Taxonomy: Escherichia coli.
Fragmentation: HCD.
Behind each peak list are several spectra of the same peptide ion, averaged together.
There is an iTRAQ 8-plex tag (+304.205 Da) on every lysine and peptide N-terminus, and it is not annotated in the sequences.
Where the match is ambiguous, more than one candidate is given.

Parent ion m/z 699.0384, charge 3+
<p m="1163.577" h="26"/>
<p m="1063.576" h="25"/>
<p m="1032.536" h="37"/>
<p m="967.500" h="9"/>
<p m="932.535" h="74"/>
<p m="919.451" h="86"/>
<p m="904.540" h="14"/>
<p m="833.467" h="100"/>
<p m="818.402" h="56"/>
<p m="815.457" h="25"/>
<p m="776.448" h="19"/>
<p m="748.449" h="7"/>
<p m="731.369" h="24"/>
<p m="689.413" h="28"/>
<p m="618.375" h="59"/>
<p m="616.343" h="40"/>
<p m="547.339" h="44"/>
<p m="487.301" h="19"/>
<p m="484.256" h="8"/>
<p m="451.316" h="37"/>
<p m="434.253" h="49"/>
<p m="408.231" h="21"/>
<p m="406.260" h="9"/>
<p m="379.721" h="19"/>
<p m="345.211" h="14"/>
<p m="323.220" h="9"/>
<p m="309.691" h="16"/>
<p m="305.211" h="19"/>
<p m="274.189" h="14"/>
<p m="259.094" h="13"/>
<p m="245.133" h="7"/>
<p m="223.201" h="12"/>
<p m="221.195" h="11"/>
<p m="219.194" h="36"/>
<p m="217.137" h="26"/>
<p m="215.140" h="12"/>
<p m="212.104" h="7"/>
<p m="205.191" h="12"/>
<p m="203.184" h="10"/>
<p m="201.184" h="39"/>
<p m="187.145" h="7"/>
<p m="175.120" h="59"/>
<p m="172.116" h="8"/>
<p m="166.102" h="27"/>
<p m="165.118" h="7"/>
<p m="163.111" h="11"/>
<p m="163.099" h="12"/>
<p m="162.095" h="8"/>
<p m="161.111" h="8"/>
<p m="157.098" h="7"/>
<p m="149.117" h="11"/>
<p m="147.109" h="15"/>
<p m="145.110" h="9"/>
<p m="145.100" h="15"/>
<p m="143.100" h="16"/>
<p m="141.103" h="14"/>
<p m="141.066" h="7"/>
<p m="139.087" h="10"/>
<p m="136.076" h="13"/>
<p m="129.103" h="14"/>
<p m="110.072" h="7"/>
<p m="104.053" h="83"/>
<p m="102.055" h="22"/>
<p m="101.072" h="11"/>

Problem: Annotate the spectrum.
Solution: 175.12 -> y1 +R, 274.19 -> y2 +V, 487.30 -> y4 +NV, 616.34 -> y5 +E, 731.37 -> y6 +D, 818.40 -> y7 +S, 919.45 -> y8 +T, 1032.54 -> y9 +L, 1163.58 -> y10 +M, 434.25 -> b1 +E, 547.34 -> b2 +L, 618.38 -> b3 +A, 689.41 -> b4 +A, 776.45 -> b5 +S, 833.47 -> b6 +G, 932.54 -> b7 +V, 1063.58 -> b8 +M, 815.46 -> b6-H2O, 406.26 -> a1, 748.45 -> a5, 904.54 -> a7, 129.10 -> internal-GV-CO, 157.10 -> internal-GV, 187.15 -> internal-LT-CO, 215.14 -> internal-LT, 217.14 -> internal-ML-CO, 245.13 -> internal-ML, 102.06 -> imm. E, 104.05 -> imm. M, 305.21 -> whole tag

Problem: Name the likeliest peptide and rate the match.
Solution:
1) ELAASGVMLTSDENVVR (0.99)

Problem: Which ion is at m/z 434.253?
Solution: The peak at m/z 434.253 comes from b1, that is, the first residue (E), charge 1+.

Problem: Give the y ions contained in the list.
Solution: y1, y2, y4, y5, y6, y7, y8, y9 and y10.

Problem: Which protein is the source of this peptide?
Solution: Modulator of FtsH protease HflK (hflK, P0ABC7), residues 142 to 158.